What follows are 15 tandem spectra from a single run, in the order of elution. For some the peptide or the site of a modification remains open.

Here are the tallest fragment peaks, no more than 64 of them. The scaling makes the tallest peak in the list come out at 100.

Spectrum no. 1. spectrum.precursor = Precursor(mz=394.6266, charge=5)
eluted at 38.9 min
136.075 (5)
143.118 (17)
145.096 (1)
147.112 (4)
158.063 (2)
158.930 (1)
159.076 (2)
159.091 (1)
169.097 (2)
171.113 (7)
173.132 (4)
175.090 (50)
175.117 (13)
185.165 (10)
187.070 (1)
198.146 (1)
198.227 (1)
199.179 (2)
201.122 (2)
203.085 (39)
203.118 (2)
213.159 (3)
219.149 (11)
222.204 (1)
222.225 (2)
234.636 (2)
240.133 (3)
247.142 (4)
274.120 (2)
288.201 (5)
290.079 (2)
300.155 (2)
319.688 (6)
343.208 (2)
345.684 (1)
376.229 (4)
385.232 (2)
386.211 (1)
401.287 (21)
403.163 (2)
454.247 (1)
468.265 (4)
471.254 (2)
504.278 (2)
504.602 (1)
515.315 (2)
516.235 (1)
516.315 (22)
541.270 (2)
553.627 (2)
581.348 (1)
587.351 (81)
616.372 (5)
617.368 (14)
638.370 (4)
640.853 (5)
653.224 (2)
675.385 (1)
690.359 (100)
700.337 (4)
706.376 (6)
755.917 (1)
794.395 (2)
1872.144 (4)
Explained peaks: y(1)+ at 147.112; y(6)+ at 616.372; y(13)++ at 640.853; y(14)++ at 706.376; y(14)+++ at 471.254; y(15)++ at 755.917; y(15)+++ at 504.278; b(2)+ at 213.159; a(2)+ at 185.165
Best candidate: VLVFVMGKEGVHGGGLNKK (0.90)
Formula: C89H149N25O23S | Calculated monoisotopic mass: 1968.0979 Da | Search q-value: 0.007 | Observed mass: 1968.097 Da
Looks chimeric with: VCADLIR, 2+, precursor 395.22. Ions: y(1)+ at 175.117; b(2)+ at 203.085; b(3)+ at 274.120; y(2)+ at 288.201; y(3)+ at 401.287; y(4)+ at 516.315; y(5)+ at 587.351; y(6)+ at 690.359

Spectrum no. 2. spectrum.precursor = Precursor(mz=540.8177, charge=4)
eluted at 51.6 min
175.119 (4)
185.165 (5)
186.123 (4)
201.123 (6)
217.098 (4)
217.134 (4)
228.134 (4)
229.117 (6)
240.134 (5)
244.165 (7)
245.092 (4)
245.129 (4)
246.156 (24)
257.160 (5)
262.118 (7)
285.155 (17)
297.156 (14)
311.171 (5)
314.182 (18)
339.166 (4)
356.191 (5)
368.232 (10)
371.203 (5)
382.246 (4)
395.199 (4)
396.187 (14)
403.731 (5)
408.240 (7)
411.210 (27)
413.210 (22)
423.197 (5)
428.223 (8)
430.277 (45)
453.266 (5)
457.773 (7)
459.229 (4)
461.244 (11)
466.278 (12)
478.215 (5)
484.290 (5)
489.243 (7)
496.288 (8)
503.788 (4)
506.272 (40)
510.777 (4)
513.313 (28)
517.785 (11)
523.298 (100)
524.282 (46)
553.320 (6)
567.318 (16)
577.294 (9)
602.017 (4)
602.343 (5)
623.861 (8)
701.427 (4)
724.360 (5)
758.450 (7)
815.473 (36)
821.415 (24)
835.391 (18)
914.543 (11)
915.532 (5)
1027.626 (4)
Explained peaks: y(2)+ at 244.165; y(6)+ at 701.427; y(7)+ at 758.450; y(8)+ at 815.473; y(8)++ at 408.240; y(9)+ at 914.543; y(9)++ at 457.773; y(10)+ at 1027.626; b(2)+ at 229.117; b(7)++ at 403.731; b(8)++ at 461.244; b(9)++ at 517.785; b(10)++ at 567.318; b(11)++ at 623.861; a(2)+ at 201.123
Best candidate: LDKAQIHDLVLVGGSTRIPK (0.99)
Formula: C96H166N28O28 | Calculated monoisotopic mass: 2159.2426 Da | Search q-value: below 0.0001 | Observed mass: 2159.242 Da

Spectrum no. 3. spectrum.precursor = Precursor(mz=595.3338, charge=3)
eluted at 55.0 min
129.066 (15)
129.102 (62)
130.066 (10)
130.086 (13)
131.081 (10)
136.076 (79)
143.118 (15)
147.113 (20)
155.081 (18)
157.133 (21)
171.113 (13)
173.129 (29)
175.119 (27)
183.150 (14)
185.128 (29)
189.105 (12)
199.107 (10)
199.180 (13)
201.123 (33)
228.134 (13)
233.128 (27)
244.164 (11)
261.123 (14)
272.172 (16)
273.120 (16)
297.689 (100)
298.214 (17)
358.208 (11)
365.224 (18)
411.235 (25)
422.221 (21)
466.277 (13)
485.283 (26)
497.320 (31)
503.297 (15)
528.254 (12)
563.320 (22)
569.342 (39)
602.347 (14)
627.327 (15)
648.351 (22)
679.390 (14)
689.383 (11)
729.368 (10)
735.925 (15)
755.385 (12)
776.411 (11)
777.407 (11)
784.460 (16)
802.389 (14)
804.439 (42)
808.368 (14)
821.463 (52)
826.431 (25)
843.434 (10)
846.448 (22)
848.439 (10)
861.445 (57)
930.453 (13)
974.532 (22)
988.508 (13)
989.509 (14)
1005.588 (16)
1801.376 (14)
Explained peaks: y(1)+ at 147.113; y(4)+ at 497.320; y(5)++ at 297.689; y(10)+ at 1005.588; y(10)++ at 503.297; y(12)++ at 602.347; y(15)++ at 735.925; y(16)++ at 784.460; y(1)-H2O+ at 129.102; y(1)-NH3+ at 130.086; a(2)+ at 189.105
Best candidate: LCPPGIPTPGSGLPPPRK (0.90)
Formula: C81H134N22O21S | Calculated monoisotopic mass: 1782.9815 Da | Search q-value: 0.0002 | Observed mass: 1782.980 Da

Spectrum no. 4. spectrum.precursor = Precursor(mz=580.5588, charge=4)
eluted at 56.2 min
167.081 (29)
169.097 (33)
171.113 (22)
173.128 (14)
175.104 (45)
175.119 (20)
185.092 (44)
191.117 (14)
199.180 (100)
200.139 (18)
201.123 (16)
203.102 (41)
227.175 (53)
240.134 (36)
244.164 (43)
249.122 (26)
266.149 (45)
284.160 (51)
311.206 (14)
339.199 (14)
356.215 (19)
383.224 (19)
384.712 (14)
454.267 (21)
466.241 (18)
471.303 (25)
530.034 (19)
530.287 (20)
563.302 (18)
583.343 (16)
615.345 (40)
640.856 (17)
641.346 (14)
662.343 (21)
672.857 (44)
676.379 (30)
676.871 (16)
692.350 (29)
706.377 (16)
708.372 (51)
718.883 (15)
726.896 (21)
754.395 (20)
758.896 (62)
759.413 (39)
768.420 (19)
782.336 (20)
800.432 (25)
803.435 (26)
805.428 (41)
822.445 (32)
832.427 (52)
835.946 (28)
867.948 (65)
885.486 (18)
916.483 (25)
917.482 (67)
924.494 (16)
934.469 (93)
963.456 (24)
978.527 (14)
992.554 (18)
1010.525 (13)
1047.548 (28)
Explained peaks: y(1)+ at 175.119; y(4)+ at 471.303; y(11)++ at 615.345; y(12)++ at 672.857; y(13)++ at 708.372; y(14)++ at 758.896; y(15)++ at 832.427; y(16)++ at 867.948; y(17)++ at 917.482; y(19)++ at 1010.525; y(20)+++ at 706.377; y(20)++++ at 530.034; b(2)+ at 203.102; b(8)+ at 803.435; y(11)-CH4SO++ at 583.343; y(12)-CH4SO++ at 640.856; y(14)-CH4SO++ at 726.896; y(15)-CH4SO++ at 800.432; y(16)-CH4SO++ at 835.946; y(19)-CH4SO++ at 978.527; b(2)-H2O+ at 185.092; a(2)+ at 175.104; int PSV-H2O at 266.149; int PSV at 284.160; int PSVVA at 454.267; y(20)++++ 13C at 530.287
Best candidate: TTPSVVAFTADGERLVGM[+15.9949]PAKR (0.99)
Formula: C100H167N29O32S | Calculated monoisotopic mass: 2318.2053 Da | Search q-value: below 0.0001 | Observed mass: 2318.206 Da
Looks chimeric with: ILELESSLEK, 2+, precursor 580.82. Ions: b(2)+ at 227.175; b(3)+ at 356.215; y(5)+ at 563.302; y(7)+ at 805.428; b(8)+ at 885.486; y(8)+ at 934.469; y(9)+ at 1047.548

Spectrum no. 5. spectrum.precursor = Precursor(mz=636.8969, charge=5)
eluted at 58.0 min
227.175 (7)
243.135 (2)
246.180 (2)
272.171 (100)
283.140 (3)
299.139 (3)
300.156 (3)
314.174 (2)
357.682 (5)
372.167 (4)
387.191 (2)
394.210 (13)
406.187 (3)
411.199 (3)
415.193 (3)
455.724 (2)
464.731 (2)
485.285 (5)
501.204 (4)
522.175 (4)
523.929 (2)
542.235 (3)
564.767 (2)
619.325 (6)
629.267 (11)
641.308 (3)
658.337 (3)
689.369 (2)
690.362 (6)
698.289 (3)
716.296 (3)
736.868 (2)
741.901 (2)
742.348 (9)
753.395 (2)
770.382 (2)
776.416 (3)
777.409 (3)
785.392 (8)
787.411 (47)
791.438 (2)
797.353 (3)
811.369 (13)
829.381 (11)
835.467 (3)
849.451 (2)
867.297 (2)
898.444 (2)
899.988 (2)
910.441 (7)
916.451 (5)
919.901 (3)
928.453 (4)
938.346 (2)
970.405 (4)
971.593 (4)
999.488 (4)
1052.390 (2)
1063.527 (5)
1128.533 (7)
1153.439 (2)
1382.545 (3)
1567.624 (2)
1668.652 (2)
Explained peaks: y(2)+ at 272.171; y(3)+ at 387.191; y(16)++ at 919.901; b(3)+ at 372.167; b(4)+ at 501.204; b(5)+ at 629.267; b(6)+ at 742.348; b(7)+ at 829.381; b(7)++ at 415.193; b(8)+ at 928.453; b(8)++ at 464.731; b(9)+ at 999.488; b(10)+ at 1128.533; b(10)++ at 564.767; b(7)-H2O+ at 811.369; b(7)-H2O++ at 406.187; b(8)-H2O+ at 910.441; b(8)-H2O++ at 455.724; int EI at 243.135; int PAN at 283.140; int VAE at 300.156; int PANQ at 411.199
Best candidate: AYHEQLSVAEITNACFEPANQM[+15.9949]VKCDPR (0.90)
Formula: C135H210N38O45S3 | Calculated monoisotopic mass: 3179.4474 Da | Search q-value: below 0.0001 | Observed mass: 3179.448 Da

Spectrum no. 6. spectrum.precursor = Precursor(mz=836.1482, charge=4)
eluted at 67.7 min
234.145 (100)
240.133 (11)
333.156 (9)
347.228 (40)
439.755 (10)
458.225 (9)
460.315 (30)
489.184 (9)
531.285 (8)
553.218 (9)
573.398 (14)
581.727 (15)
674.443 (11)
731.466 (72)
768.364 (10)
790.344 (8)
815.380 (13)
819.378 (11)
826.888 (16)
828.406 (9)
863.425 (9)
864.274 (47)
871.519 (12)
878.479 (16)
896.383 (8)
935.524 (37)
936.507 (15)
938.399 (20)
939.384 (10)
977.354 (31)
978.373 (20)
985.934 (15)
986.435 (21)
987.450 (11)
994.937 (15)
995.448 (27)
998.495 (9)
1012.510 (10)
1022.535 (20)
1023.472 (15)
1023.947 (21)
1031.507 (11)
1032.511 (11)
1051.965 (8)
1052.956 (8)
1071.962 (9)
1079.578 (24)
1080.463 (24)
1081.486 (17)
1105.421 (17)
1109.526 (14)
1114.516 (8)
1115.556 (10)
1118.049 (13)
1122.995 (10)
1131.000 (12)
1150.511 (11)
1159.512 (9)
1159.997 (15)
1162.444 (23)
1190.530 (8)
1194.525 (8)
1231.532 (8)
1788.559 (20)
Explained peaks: y(2)+ at 234.145; y(3)+ at 347.228; y(4)+ at 460.315; y(5)+ at 573.398; y(6)+ at 674.443; y(7)+ at 731.466; y(8)++ at 439.755; y(9)+ at 935.524; y(11)+ at 1079.578; b(4)+ at 458.225; b(21)++ at 1081.486; y(9)-CH4SO+ at 871.519; y(11)-H2O++ at 531.285; b(2)-H2O+ at 240.133; b(22)-H2O++ at 1122.995; int QGF at 333.156
Best candidate: KEAESCDCLQGFQLTHSLGGGTGSGM[+15.9949]GTLLISK (0.45) / KEAESCDCLQGFQLTHSLGGGTGSGM[+15.9949]GTLLLSK (0.45)
I/L variants: identical fragment masses.
Observed mass: 3340.564 Da

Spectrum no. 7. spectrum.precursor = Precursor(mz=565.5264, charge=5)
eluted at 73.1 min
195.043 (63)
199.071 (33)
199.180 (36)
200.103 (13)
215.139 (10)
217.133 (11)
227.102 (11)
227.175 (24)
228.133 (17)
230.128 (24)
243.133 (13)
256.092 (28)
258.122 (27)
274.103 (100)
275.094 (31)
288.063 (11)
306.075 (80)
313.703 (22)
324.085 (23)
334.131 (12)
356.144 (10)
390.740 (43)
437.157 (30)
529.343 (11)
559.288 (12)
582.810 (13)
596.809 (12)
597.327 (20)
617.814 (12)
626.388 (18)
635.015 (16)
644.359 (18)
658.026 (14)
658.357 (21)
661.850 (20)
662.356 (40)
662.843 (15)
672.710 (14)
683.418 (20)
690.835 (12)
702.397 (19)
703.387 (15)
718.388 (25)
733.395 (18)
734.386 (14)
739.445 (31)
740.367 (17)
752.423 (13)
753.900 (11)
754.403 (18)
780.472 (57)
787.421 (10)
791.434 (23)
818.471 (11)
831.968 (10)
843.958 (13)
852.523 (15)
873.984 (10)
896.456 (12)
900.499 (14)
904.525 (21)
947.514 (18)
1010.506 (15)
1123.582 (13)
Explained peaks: y(5)+ at 529.343; y(6)+ at 626.388; y(6)++ at 313.703; y(7)+ at 683.418; y(8)+ at 780.472; y(8)++ at 390.740; y(14)++ at 752.423; y(18)+++ at 658.026; b(2)+ at 227.175; b(7)+ at 739.445; b(8)+ at 852.523; b(15)++ at 831.968; b(16)++ at 900.499; b(20)+++ at 733.395; a(2)+ at 199.180; int PEE at 356.144; y(18)+++ 13C at 658.357
Best candidate: ILGRELGLPEELVSRHPFPGPGLAIR (0.90)
Formula: C129H211N37O34 | Calculated monoisotopic mass: 2822.5919 Da | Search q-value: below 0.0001 | Observed mass: 2822.596 Da

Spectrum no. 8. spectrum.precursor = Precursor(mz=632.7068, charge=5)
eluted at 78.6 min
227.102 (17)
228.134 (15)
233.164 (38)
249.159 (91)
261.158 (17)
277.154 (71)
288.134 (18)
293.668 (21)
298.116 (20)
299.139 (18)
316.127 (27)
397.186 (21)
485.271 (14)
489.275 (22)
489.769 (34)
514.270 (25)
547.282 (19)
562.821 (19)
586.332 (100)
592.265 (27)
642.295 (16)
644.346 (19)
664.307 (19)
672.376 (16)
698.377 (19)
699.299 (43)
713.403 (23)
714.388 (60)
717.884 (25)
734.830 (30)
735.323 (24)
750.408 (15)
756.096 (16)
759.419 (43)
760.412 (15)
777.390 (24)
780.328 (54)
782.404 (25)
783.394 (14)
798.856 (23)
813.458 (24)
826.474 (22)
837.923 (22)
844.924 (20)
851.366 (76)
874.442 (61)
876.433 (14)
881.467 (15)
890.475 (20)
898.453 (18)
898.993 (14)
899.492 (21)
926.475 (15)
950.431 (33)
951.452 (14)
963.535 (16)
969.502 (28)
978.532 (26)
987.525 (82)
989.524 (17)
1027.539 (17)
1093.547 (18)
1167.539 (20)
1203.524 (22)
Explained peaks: y(5)+ at 664.307; y(6)+ at 777.390; y(7)+ at 890.475; y(8)+ at 1027.539; y(8)++ at 514.270; y(10)++ at 644.346; y(11)++ at 717.884; y(12)++ at 782.404; b(13)++ at 734.830; b(14)++ at 798.856; y(7)-CH4SO+ at 826.474; y(8)-CH4SO+ at 963.535; y(13)-NH3++ at 837.923
Best candidate: GHPEFSTNRQQDAQEFFLHLINM[+15.9949]VER (0.90)
Formula: C138H207N41O43S | Calculated monoisotopic mass: 3158.4992 Da | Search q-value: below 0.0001 | Observed mass: 3158.498 Da

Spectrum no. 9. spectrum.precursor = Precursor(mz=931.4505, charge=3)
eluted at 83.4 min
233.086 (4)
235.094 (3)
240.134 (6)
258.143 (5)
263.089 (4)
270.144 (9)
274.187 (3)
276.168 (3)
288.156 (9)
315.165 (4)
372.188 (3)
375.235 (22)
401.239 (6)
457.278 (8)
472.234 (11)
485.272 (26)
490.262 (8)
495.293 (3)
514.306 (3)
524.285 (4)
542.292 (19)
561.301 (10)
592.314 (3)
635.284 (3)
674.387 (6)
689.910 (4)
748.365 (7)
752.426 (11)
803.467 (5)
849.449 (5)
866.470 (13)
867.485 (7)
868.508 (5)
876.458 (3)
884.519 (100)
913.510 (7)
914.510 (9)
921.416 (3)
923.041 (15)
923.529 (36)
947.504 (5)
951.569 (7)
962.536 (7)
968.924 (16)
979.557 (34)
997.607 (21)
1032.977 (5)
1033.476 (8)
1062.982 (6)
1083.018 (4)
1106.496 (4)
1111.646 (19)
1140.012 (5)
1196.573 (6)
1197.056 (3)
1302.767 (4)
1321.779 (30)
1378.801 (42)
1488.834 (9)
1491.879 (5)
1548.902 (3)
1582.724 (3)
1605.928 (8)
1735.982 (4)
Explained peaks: y(2)+ at 274.187; y(5)+ at 635.284; y(6)+ at 748.365; y(7)+ at 876.458; y(8)+ at 947.504; y(16)++ at 968.924; y(17)++ at 1032.977; y(19)++ at 1140.012; y(20)++ at 1196.573; b(3)+ at 288.156; b(4)+ at 401.239; b(3)-H2O+ at 270.144; y(17)++ 13C at 1033.476
Best candidate: SSILLDVKPWDDETDMAKLEECVR (0.90)
Formula: C120H194N30O42S2 | Calculated monoisotopic mass: 2791.3408 Da | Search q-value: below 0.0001 | Observed mass: 2791.330 Da
Looks chimeric with: KEGGLGPLNIPLLADVTR, 2+, precursor 932.04. Ions: b(2)+ at 258.143; y(2)+ at 276.168; b(3)+ at 315.165; b(4)+ at 372.188; y(3)+ at 375.235; b(5)+ at 485.272; y(4)+ at 490.262; b(6)+ at 542.292; y(5)+ at 561.301; y(6)+ at 674.387; b(8)+ at 752.426; b(9)+ at 866.470; y(8)+ at 884.519; b(10)+ at 979.557; y(9)+ at 997.607; y(10)+ at 1111.646; y(12)+ at 1321.779; y(13)+ at 1378.801; b(15)+ at 1488.834; y(15)+ at 1548.902; y(16)+ at 1605.928

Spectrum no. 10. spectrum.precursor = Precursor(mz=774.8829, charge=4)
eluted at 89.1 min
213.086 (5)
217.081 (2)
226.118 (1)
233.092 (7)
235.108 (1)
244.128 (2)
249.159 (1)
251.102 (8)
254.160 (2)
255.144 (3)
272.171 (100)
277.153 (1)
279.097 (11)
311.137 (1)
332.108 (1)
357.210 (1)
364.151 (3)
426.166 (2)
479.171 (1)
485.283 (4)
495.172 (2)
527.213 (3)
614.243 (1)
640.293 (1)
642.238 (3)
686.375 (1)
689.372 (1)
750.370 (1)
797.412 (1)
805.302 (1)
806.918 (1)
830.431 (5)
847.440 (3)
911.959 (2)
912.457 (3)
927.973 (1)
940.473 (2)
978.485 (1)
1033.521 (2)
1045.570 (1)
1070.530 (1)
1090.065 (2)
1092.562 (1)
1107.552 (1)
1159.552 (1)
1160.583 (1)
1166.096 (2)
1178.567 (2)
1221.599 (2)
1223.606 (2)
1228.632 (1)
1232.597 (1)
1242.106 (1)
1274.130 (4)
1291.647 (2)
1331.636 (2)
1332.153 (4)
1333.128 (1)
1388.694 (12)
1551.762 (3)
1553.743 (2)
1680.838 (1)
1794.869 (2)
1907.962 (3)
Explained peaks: y(2)+ at 272.171; y(14)++ at 830.431; y(15)++ at 911.959; y(17)++ at 1033.521; y(18)++ at 1090.065; y(24)+++ at 978.485; b(2)+ at 279.097; b(4)+ at 495.172; b(5)+ at 642.238; b(6)+ at 805.302; y(2)-H2O+ at 254.160; y(2)-NH3+ at 255.144; b(20)-H2O++ at 1232.597; a(2)+ at 251.102; a(5)+ at 614.243; int PD at 213.086; int DT at 217.081; int DK at 244.128; int YI-CO at 249.159; int YI at 277.153; int FY at 311.137; int DTD at 332.108; int LDK at 357.210; int TDF at 364.151; int DFY at 426.166; int TDFY at 527.213; y(15)++ 13C at 912.457
Best candidate: YDTDFYILDKYPLAVRPFYTMPDPR (0.90)
Formula: C147H210N32O40S | Calculated monoisotopic mass: 3095.5103 Da | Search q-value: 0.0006 | Observed mass: 3095.502 Da

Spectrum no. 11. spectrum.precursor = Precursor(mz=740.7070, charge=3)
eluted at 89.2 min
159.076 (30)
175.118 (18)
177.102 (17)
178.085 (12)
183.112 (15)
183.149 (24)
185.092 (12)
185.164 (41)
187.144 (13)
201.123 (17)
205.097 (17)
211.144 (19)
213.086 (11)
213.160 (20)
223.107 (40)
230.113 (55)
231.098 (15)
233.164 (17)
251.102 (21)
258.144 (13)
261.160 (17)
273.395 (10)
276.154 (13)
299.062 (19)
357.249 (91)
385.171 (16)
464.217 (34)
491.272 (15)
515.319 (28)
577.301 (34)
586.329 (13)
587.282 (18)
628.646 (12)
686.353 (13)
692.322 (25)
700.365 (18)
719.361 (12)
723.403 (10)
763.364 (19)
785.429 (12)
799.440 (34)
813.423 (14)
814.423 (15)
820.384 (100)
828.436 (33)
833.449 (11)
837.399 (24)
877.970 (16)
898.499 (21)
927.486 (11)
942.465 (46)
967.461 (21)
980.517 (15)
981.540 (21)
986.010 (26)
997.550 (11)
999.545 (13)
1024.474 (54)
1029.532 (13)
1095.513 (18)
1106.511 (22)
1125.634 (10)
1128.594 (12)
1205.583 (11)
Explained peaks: y(7)+ at 813.423; y(9)+ at 997.550; y(10)+ at 1125.634; y(19)+++ at 686.353; b(2)+ at 251.102; y(9)-NH3+ at 980.517; b(11)-H2O+ at 1205.583; a(2)+ at 223.107
Best candidate: YSTDVSVDEVKALASLMTYK (0.60) / anything else (0.40)
Observed mass: 2219.099 Da

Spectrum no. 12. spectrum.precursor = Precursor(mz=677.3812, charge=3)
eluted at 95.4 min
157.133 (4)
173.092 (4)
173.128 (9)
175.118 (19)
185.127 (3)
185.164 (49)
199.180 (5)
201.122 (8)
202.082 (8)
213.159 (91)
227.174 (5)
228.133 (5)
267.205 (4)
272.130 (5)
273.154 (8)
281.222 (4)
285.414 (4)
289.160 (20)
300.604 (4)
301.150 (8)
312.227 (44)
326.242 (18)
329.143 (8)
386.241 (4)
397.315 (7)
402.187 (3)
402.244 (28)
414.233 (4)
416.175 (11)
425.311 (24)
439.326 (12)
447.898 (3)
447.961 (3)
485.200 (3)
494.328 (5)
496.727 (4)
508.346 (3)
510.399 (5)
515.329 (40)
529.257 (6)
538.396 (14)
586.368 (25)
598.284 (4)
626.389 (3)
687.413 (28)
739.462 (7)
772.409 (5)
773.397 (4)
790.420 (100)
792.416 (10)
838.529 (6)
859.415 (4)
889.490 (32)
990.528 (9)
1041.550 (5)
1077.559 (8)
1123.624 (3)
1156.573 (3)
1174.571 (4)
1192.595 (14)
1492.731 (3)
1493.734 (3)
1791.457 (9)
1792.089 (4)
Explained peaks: y(1)+ at 175.118; y(2)+ at 289.160; y(3)+ at 402.244; y(4)+ at 515.329; y(5)+ at 586.368; y(6)+ at 687.413; y(7)+ at 790.420; y(8)+ at 889.490; y(9)+ at 990.528; y(10)+ at 1077.559; y(11)+ at 1192.595; y(15)+ at 1492.731; b(2)+ at 213.159; b(3)+ at 312.227; b(4)+ at 425.311; b(5)+ at 538.396; b(8)+ at 739.462; b(9)+ at 838.529; y(7)-H2O+ at 772.409; y(7)-NH3+ at 773.397; y(11)-H2O+ at 1174.571; b(12)-H2O+ at 1123.624; a(2)+ at 185.164; a(4)+ at 397.315; a(5)+ at 510.399; int AL-CO at 157.133; int TA at 173.092; int LS-CO at 173.128; int AL at 185.127; int LL-CO at 199.180; int LS at 201.122; int SGG at 202.082; int LL at 227.174; int LN at 228.133; int SGGV at 301.150; int LVL at 326.242; int GGVD at 329.143; int LVLL at 439.326; y(15)+ 13C at 1493.734
Best candidate: VLVLLSGGVDSTVCTALLNR (0.99)
Formula: C88H156N24O28S | Calculated monoisotopic mass: 2029.1242 Da | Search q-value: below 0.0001 | Observed mass: 2029.122 Da

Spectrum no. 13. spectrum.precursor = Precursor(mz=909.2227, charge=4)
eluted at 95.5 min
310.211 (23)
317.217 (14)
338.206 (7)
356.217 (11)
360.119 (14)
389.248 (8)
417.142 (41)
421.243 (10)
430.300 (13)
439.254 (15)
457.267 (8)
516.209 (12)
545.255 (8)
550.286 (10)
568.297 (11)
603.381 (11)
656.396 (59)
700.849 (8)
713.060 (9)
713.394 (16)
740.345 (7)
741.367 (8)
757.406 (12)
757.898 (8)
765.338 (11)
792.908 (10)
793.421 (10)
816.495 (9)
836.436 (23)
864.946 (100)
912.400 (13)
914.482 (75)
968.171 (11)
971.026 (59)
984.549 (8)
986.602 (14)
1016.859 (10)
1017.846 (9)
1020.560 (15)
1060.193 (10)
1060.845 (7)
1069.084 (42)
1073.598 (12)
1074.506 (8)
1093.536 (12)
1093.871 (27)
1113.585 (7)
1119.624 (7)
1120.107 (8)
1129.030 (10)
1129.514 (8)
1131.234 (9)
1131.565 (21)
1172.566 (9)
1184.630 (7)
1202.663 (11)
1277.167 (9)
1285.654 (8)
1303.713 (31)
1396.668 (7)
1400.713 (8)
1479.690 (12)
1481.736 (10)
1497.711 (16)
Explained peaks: y(3)+ at 317.217; y(4)+ at 430.300; y(6)+ at 656.396; y(9)+ at 984.549; y(10)+ at 1113.585; y(13)+ at 1400.713; y(14)++ at 757.406; y(16)++ at 836.436; y(17)++ at 864.946; y(18)++ at 914.482; y(19)++ at 971.026; y(20)++ at 1020.560; y(21)++ at 1069.084; y(21)+++ at 713.060; y(22)++ at 1119.624; y(25)++ at 1277.167; y(29)+++ at 1016.859; y(32)+++ at 1131.234; b(3)+ at 356.217; b(4)+ at 457.267; b(12)+ at 1396.668; b(13)+ at 1497.711; b(3)-H2O+ at 338.206; b(4)-H2O+ at 439.254; b(5)-H2O+ at 568.297; b(13)-H2O+ at 1479.690; b(13)-H2O++ at 740.345; int PVI at 310.211; y(21)+++ 13C at 713.394; y(32)+++ 13C at 1131.565
Best candidate: ELLTEFGYKGEETPVIVGSALCALEGRDPELGLK (0.99)
Formula: C162H261N39O53S | Calculated monoisotopic mass: 3632.8648 Da | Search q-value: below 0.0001 | Observed mass: 3632.862 Da

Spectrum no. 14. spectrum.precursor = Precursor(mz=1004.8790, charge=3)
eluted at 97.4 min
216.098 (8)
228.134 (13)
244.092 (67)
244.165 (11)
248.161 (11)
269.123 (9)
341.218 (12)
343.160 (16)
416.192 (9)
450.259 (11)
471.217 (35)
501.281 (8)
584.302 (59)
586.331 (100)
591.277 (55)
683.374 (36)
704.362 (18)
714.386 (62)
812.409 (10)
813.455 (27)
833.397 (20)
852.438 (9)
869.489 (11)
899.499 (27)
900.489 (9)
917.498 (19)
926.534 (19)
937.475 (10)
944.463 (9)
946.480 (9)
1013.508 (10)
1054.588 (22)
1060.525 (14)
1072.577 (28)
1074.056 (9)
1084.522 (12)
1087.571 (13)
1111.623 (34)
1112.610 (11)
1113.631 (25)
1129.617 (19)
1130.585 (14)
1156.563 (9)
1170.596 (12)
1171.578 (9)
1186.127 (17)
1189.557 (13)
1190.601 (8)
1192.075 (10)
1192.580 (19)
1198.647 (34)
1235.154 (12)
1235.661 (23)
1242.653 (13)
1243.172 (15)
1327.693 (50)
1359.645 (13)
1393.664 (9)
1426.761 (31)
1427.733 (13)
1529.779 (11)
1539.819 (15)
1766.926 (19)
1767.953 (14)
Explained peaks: y(2)+ at 244.165; y(8)+ at 899.499; y(8)++ at 450.259; y(14)+ at 1529.779; y(20)++ at 1072.577; y(21)++ at 1129.617; y(22)++ at 1186.127; b(4)+ at 416.192; b(8)+ at 869.489
Best candidate: FPGNLLLNPFGISITSQSLNPGPFRTPK (0.90)
Formula: C140H218N36O38 | Calculated monoisotopic mass: 3011.6233 Da | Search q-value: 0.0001 | Observed mass: 3011.615 Da

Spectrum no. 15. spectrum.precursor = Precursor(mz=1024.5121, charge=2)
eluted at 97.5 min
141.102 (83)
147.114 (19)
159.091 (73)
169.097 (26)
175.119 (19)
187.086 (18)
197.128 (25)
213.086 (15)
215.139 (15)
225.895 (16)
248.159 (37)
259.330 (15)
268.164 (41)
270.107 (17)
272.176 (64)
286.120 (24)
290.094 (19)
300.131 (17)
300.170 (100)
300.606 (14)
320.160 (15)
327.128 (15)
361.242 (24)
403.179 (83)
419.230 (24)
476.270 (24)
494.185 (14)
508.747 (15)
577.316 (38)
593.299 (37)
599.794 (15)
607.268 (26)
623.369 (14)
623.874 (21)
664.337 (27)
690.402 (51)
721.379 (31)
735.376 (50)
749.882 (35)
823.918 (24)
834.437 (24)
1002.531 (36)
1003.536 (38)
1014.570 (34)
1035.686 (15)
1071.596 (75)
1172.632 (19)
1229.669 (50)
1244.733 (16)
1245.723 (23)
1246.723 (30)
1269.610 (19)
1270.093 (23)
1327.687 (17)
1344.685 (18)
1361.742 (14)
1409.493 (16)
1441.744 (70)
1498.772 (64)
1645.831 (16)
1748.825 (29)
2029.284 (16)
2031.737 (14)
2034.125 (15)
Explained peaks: y(1)+ at 147.114; y(2)+ at 248.159; y(3)+ at 361.242; y(4)+ at 476.270; y(5)+ at 577.316; y(6)+ at 690.402; y(9)+ at 1014.570; y(10)+ at 1071.596; y(11)+ at 1172.632; y(12)+ at 1229.669; y(13)+ at 1344.685; y(14)+ at 1441.744; y(14)++ at 721.379; y(15)+ at 1498.772; y(15)++ at 749.882; y(16)+ at 1645.831; y(17)+ at 1748.825; b(2)+ at 300.170; b(3)+ at 403.179; b(5)+ at 607.268; y(13)-NH3+ at 1327.687; y(13)-NH3++ at 664.337; a(2)+ at 272.176; int LT-H2O at 197.128; int PD at 213.086; int LT at 215.139; int GPD at 270.107; int WC at 290.094; int GPDG at 327.128; int WCFG at 494.185; Imm-W at 159.091
Best candidate: IWCFGPDGTGPNILTDITK (0.99)
Formula: C93H142N22O28S | Calculated monoisotopic mass: 2047.0085 Da | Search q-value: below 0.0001 | Observed mass: 2047.010 Da

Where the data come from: Biological source: Homo sapiens. For digestion, trypsin was used. Mass spectrometer Q Exactive HF-X, fragmentation HCD.